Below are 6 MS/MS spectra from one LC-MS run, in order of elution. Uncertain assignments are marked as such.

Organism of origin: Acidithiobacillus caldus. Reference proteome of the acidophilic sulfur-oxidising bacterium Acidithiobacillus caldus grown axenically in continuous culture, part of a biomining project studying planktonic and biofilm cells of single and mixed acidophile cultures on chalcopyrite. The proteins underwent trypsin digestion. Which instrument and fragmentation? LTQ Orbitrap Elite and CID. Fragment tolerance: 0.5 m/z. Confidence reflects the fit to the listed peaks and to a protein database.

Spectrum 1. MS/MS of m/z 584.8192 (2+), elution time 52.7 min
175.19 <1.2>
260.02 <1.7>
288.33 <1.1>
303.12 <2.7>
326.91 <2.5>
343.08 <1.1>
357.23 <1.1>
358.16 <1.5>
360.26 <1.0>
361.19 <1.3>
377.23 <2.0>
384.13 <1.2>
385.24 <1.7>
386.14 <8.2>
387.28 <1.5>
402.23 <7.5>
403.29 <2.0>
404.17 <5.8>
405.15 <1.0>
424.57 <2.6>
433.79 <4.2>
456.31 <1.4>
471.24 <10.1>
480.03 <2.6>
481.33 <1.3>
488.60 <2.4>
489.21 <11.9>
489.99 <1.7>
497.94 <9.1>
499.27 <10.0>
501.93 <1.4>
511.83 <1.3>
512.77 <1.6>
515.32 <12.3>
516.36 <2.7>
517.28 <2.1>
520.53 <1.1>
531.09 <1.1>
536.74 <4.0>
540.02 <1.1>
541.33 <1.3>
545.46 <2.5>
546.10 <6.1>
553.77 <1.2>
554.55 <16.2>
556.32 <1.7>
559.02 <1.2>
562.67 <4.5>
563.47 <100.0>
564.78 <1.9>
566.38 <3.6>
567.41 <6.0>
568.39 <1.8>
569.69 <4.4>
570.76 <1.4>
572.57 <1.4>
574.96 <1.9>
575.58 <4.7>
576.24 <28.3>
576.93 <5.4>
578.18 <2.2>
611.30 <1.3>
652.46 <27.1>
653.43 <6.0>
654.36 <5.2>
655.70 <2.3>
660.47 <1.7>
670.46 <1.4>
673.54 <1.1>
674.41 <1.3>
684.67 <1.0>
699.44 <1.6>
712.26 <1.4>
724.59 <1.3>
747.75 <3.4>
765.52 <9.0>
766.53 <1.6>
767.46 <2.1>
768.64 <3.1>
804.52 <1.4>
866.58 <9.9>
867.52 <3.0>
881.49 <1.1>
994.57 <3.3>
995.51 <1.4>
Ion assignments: 402.23 y3 +NIR; 515.32 y4 +L; 652.46 y5 +H; 326.91 y5^2+; 765.52 y6 +L; 866.58 y7 +T; 433.79 y7^2+; 303.12 b2 +(carb)-MQ; 404.17 b3 +T; 517.28 b4 +L; 654.36 b5 +H; 767.46 b6 +L; 386.14 b3-H2O; 499.27 b4-H2O; 497.94 y8^2+ or b8^2+; 387.28 b3-H2O M+1; 403.29 y3 M+1; 405.15 b3 M+1; 516.36 y4 M+1; 653.43 y5 M+1; 766.53 y6 M+1; 867.52 y7 M+1
ID: (carb)-MQTLHLNIR (prob. 85%)
Error: +4.8 ppm | Bond coverage: 5 of 8 | Protein match: Heavy metal-binding protein (BAE27_07235, A0A1E7YN78) | Taxon: Acidithiobacillus caldus | Stretches of unproven order: M1-Q2, N7-R9

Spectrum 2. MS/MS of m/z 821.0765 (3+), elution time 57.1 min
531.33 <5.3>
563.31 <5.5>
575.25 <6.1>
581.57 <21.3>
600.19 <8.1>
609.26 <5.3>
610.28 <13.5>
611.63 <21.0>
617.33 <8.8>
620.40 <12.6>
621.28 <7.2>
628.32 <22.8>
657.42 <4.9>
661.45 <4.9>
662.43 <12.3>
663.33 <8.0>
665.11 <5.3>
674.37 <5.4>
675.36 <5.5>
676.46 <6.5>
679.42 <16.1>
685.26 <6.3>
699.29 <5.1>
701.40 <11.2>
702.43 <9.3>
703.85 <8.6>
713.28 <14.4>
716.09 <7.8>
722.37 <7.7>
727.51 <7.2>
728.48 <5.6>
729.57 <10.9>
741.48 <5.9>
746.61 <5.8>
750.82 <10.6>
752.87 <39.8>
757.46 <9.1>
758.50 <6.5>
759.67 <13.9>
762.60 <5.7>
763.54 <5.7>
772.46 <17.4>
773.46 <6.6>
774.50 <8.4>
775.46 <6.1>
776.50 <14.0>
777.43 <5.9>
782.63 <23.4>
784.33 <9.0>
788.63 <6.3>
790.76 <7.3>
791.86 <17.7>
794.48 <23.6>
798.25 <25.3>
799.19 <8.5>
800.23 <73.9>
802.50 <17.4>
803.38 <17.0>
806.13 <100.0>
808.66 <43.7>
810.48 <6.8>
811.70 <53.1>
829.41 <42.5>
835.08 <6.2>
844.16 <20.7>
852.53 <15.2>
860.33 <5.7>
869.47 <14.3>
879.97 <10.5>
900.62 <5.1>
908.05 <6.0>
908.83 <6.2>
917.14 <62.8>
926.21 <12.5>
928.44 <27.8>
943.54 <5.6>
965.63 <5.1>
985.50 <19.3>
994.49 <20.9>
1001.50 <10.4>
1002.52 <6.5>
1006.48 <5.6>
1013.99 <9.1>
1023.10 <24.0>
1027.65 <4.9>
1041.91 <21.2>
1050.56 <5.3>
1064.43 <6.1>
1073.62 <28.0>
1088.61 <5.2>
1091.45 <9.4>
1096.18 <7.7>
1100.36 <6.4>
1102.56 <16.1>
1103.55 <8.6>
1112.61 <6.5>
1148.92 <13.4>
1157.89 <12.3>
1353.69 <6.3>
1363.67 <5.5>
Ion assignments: 531.33 y5; 943.54 y9; 774.50 y14^2+; 917.14 y16^2+ +ER; 1088.61 y19^2+ +EVD; 628.32 b5; 759.67 b12^2+; 1050.56 b18^2+; 610.28 b5-H2O; 757.46 y7 or b6; 852.53 b14^2+ or y15^2+; 1157.89 b20^2+ or y20-H2O^2+
ID: QREVDERQEMTDADILGIVDK with an M+1 precursor (prob. 99%)
Bond coverage: 6 of 20 | Stretches of unproven order: Q1-R2, E3-D5, E6-R7, Q8-D12, A13-L16, G17-I18, V19-K21

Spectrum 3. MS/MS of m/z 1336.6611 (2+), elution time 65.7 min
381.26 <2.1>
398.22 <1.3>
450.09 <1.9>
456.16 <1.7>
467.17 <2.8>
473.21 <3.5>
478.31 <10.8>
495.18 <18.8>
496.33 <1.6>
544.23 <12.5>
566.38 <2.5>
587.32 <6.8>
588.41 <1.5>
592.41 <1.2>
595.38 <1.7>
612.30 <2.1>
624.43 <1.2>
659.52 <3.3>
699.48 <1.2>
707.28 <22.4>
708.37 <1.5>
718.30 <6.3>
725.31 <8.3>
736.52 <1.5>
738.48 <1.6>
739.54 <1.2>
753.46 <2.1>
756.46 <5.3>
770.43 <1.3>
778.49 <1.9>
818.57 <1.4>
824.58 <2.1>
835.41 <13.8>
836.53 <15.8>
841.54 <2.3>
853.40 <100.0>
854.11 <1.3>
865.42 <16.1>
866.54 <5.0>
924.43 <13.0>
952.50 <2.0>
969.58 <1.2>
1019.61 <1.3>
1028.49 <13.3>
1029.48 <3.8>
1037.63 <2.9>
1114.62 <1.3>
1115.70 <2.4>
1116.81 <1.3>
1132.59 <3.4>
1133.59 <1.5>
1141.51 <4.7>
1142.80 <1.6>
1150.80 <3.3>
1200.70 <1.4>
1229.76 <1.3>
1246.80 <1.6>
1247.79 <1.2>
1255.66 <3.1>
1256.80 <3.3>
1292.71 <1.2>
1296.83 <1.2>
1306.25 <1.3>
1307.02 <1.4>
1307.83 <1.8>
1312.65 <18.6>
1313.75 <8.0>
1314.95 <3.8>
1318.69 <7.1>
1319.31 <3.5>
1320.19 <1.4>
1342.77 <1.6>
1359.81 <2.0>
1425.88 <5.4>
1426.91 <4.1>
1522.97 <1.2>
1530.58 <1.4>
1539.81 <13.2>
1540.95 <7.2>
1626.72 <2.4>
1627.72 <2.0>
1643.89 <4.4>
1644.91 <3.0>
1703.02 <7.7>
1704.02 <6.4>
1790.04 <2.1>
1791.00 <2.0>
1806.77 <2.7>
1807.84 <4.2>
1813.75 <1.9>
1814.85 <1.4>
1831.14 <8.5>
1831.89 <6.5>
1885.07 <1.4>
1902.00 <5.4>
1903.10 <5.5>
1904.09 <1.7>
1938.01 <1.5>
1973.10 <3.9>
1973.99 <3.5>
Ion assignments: 587.32 y6; 718.30 y7 +M; 865.42 y8 +F; 1028.49 y9 +Y; 1141.51 y10 +L; 1255.66 y11 +N; 1312.65 y12 +G; 1425.88 y13 +L; 1539.81 y14 +N; 1902.00 y17 +AQY; 1973.10 y18 +A; 612.30 b6; 841.54 b9 +SAA; 1132.59 b11 +QY; 1643.89 b16; 1806.77 b17 +Y; 753.46 b8-NH3; 1626.72 b16-NH3; 588.41 y6 M+1; 866.54 y8 M+1; 1029.48 y9 M+1; 1133.59 b11 M+1; 1313.75 y12 M+1; 1426.91 y13 M+1; 1540.95 y14 M+1; 1627.72 b16-NH3 M+1; 1644.91 b16 M+1; 1903.10 y17 M+1; 1973.99 y18 M+1
ID: AANQNISAAQYNLGNLYFMGQGVAR with an M+1 precursor (prob. 55%) or AANQNISAAQYNLGN(deam)LYFMGQGVAR (prob. 25%) or AANQNISAAQYN(deam)LGNLYFMGQGVAR (prob. 20%)
Deamidation and a 13C precursor both add about 1 Da.

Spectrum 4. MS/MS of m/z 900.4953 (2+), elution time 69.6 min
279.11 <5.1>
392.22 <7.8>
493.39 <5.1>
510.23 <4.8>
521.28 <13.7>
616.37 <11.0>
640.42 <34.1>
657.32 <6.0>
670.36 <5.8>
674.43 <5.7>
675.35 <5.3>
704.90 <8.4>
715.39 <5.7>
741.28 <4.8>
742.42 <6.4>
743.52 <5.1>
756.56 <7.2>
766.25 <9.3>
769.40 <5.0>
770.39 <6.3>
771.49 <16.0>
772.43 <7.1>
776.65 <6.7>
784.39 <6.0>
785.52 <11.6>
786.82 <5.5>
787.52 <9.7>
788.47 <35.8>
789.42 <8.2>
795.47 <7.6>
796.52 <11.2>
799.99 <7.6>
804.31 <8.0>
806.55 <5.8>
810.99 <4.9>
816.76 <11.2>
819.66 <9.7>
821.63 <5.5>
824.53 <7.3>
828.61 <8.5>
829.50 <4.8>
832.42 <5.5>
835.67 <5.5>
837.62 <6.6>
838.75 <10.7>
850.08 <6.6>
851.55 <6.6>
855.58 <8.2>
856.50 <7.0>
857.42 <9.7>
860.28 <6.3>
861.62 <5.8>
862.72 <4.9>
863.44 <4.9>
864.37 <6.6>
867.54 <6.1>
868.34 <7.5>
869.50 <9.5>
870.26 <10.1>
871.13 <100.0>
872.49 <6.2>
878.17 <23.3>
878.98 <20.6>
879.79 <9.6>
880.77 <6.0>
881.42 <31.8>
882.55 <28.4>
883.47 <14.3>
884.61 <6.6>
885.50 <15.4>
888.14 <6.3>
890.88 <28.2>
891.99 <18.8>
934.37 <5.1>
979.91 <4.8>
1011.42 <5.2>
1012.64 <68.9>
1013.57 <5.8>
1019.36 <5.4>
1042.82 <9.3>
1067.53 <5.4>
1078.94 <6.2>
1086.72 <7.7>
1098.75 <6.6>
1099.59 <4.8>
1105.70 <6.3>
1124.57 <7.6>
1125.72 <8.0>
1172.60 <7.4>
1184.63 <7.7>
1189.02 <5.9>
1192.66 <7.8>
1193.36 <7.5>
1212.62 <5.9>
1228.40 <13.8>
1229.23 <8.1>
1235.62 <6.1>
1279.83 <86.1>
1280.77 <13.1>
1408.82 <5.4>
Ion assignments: 616.37 y5; 715.39 y6 +V; 1012.64 y9 +PVT; 1125.72 y10 +L; 1279.83 y12 +PG; 640.42 y12^2+; 1408.82 y13 +Q(deam); 704.90 y13^2+; 279.11 b2 +MF; 392.22 b3 +I; 521.28 b4 +Q(deam); 788.47 b7 +PGL; 885.50 b8 +P; 1184.63 b11 +VTV; 657.32 b6-H2O; 770.39 b7-H2O; 771.49 b7-NH3; 867.54 b8-H2O; 1067.53 b10-H2O; 493.39 a4; 772.43 b7-NH3 M+1; 789.42 b7 M+1; 1013.57 y9 M+1; 1280.77 y12 M+1
ID: MFIQ(deam)PGLPVTVAQLER (prob. 99%)
Error: +6.1 ppm | Bond coverage: 8 of 15 | Stretches of unproven order: M1-F2, P5-G6, V9-T10, A12-R16

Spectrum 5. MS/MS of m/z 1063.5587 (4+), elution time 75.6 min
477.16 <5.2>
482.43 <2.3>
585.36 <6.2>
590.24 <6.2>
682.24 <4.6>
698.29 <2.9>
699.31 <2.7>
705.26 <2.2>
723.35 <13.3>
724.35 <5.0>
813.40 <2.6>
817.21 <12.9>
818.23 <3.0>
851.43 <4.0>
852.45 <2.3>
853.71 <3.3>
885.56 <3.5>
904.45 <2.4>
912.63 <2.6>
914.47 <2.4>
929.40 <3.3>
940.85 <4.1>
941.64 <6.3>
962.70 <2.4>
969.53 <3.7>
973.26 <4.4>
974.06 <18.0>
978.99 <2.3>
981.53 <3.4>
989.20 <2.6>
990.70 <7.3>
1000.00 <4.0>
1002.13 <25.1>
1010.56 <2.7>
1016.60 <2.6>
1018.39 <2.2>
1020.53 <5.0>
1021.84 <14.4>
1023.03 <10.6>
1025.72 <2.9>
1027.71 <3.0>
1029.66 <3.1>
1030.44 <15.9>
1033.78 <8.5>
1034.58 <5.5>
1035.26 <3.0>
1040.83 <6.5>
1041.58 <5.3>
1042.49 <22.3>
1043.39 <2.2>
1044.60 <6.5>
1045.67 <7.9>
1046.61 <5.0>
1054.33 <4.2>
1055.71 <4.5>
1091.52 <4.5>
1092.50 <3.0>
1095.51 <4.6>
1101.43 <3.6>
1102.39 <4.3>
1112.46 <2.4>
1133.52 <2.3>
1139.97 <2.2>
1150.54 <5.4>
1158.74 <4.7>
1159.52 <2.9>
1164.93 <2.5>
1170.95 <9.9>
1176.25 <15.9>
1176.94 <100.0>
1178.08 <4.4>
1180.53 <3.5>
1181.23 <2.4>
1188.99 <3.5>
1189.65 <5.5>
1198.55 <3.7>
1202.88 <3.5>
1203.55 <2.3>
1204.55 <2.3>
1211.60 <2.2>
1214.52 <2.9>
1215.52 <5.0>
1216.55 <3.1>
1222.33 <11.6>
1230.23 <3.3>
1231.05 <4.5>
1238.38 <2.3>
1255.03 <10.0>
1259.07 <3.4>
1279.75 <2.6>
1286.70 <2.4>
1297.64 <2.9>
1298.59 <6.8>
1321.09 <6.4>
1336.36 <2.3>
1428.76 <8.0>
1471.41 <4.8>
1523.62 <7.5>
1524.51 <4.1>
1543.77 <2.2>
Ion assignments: 723.35 y6; 1091.52 y9 +PRD; 1204.55 y10 +L; 1150.54 b11; 1176.25 b33^3+; 1092.50 y9 M+1
ID: MLLTQGPSQGHPGGTNRLEIIDLESTAIDLPRDPHELLD with an M+2 precursor (prob. 75%) or FIPRVPMQATWHREGAPDITGDVMDIGLGGFLGGVNVVTK (prob. 5%)
Different peptides fit this precursor.

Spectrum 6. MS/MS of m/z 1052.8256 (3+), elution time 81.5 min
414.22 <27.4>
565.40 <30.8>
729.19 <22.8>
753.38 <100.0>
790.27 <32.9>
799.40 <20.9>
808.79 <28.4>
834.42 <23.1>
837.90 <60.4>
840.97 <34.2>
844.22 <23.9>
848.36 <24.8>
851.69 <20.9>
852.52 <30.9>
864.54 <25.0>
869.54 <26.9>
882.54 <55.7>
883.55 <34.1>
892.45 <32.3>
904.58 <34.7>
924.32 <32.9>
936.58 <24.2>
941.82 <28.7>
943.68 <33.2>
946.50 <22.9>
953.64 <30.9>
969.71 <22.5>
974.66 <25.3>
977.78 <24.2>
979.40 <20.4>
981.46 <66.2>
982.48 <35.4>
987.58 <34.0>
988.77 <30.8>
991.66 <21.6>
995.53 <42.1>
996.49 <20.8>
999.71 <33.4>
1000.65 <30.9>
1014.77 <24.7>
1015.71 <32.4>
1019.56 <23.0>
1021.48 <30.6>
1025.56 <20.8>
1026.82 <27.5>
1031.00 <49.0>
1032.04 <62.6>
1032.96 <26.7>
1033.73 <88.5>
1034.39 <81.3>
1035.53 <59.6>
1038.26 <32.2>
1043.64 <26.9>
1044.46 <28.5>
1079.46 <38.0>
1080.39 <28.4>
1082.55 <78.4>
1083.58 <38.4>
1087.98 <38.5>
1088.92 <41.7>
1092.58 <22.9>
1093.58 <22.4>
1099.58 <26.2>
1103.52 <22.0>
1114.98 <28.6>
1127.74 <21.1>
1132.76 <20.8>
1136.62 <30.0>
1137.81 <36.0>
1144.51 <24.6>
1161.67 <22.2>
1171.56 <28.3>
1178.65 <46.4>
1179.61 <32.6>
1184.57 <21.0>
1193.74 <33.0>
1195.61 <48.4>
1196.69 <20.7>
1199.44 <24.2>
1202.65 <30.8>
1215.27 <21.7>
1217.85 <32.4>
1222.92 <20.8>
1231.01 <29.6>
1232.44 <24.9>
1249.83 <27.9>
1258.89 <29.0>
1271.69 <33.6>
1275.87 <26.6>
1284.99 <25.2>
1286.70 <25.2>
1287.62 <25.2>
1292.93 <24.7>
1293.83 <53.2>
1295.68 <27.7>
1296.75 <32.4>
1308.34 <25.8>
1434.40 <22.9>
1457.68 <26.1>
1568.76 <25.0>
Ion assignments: 565.40 y4; 753.38 y6 +GM; 882.54 y7 +E; 981.46 y8 +V; 1195.61 y10 +DV; 840.97 y14^2+; 1079.46 y19^2+; 1193.74 y21^2+ +VE; 869.54 b9; 1127.74 b11 +EE; 1271.69 b13 +GS; 924.32 b18^2+; 1087.98 b21^2+ +LDV; 1137.81 b22^2+ +V; 852.52 b9-NH3; 1099.58 a11; 1184.57 b12 or y21-H2O^2+; 883.55 y7 M+1; 982.48 y8 M+1; 1196.69 y10 M+1
ID: VGNEGVITVEEGSGFENELDVVEGMQFDR with an M+1 precursor (prob. 90%)
Bond coverage: 12 of 28 | Protein match: Chaperonin GroEL (groEL, A0A1E7YW66) | Taxon: Acidithiobacillus caldus | Stretches of unproven order: V1-T8, G12-S13, G14-F15, E16-E18, D20-V21, G24-M25, Q26-R29